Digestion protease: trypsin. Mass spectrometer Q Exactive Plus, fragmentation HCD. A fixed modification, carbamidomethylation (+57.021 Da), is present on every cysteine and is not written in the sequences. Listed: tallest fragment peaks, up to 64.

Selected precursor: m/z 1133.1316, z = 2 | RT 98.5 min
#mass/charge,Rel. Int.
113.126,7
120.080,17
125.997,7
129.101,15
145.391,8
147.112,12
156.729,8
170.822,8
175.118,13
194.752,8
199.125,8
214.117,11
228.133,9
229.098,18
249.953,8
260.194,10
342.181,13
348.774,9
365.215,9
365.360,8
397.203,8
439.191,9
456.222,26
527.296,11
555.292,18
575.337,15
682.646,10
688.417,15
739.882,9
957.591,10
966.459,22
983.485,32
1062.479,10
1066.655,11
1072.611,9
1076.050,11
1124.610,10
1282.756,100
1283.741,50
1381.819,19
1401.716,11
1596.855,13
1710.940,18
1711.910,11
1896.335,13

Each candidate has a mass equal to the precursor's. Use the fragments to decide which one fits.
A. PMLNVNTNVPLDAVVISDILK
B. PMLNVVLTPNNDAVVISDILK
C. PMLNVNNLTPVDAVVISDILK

The answer is PMLNVNTNVPLDAVVISDILK, option A.

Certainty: confident, 99%
Peak annotations: 129.101 [y1-H2O] | 147.112 [y1] | 214.117 [internal NV] | 228.133 [internal LN] | 229.098 [b2] | 260.194 [y2] | 342.181 [b3] | 397.203 [internal PLDA] | 439.191 [b4-NH3] | 456.222 [b4] | 527.296 [a5] | 555.292 [b5] | 575.337 [y5] | 688.417 [y6] | 957.591 [y9] | 966.459 [b9-NH3] | 983.485 [b9] | 1072.611 [y10] | 1124.610 [precursor-NH3^2] | 1282.756 [y12] | 1381.819 [y13] | 1710.940 [y16]